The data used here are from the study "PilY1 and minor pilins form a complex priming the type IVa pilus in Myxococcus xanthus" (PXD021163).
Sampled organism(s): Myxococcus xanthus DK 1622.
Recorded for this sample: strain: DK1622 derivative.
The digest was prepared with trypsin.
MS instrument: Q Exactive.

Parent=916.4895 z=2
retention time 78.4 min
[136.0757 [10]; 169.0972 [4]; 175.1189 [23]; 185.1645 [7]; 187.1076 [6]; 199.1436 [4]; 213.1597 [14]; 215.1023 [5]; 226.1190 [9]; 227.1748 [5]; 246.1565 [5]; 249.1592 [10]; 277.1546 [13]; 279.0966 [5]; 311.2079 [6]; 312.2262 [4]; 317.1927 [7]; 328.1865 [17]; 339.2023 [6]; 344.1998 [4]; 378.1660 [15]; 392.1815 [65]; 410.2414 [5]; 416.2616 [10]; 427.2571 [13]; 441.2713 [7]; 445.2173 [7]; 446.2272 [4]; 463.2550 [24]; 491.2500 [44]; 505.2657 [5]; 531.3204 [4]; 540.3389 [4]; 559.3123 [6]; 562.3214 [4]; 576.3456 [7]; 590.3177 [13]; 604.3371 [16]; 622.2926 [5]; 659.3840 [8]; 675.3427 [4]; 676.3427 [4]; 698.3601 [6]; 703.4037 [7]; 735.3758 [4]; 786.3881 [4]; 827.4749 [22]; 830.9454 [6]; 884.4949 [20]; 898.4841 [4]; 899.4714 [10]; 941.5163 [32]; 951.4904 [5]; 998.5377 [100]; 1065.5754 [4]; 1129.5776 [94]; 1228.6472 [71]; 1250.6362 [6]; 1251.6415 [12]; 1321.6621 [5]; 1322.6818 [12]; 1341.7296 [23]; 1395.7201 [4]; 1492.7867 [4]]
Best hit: LYDVIVMGGGPAGATLAAR
Certainty: 99%
Modified residues: none | Molecular formula: C81H134N22O24S | Calculated mass: 1830.9662 Da | Mass error: -1.0 ppm | Cleavages seen: 14 of 18 | Protein: Tryptophan halogenase (MXAN_1285, Q1DCT1) | Protein positions: 28-46 | Measured neutral mass: 1830.964 Da | Order not fixed by the main ion series: L1-Y2, P11-A12, G13-A14, T15-L16
Fragment annotation:
[136.0757 [10] (imm. Y); 169.0972 [4] (int(PA)); 175.1189 [23] (y(1)); 185.1645 [7] (int(VI-CO)); 187.1076 [6] (int(DV-CO)); 199.1436 [4] (none); 213.1597 [14] (int(VI)); 215.1023 [5] (int(DV)); 226.1190 [9] (int(GPA)); 227.1748 [5] (none); 246.1565 [5] (y(2)); 249.1592 [10] (a(2)); 277.1546 [13] (b(2)); 279.0966 [5] (int(YD)); 311.2079 [6] (none); 312.2262 [4] (int(VIV)); 317.1927 [7] (y(3)); 328.1865 [17] (int(DVI)); 339.2023 [6] (none); 344.1998 [4] (int(IVM)); 378.1660 [15] (int(YDV)); 392.1815 [65] (b(3)); 410.2414 [5] (none); 416.2616 [10] (none); 427.2571 [13] (int(DVIV)); 441.2713 [7] (none); 445.2173 [7] (none); 446.2272 [4] (none); 463.2550 [24] (a(4)); 491.2500 [44] (b(4)); 505.2657 [5] (none); 531.3204 [4] (y(5)); 540.3389 [4] (none); 559.3123 [6] (none); 562.3214 [4] (none); 576.3456 [7] (none); 590.3177 [13] (none); 604.3371 [16] (b(5)); 622.2926 [5] (none); 659.3840 [8] (y(7)); 675.3427 [4] (none); 676.3427 [4] (none); 698.3601 [6] (none); 703.4037 [7] (b(6)); 735.3758 [4] (none); 786.3881 [4] (none); 827.4749 [22] (y(9)); 830.9454 [6] (none); 884.4949 [20] (y(10)); 898.4841 [4] (none); 899.4714 [10] (none); 941.5163 [32] (y(11)); 951.4904 [5] (none); 998.5377 [100] (y(12)); 1065.5754 [4] (none); 1129.5776 [94] (y(13)); 1228.6472 [71] (y(14)); 1250.6362 [6] (none); 1251.6415 [12] (none); 1321.6621 [5] (none); 1322.6818 [12] (none); 1341.7296 [23] (y(15)); 1395.7201 [4] (none); 1492.7867 [4] (none)]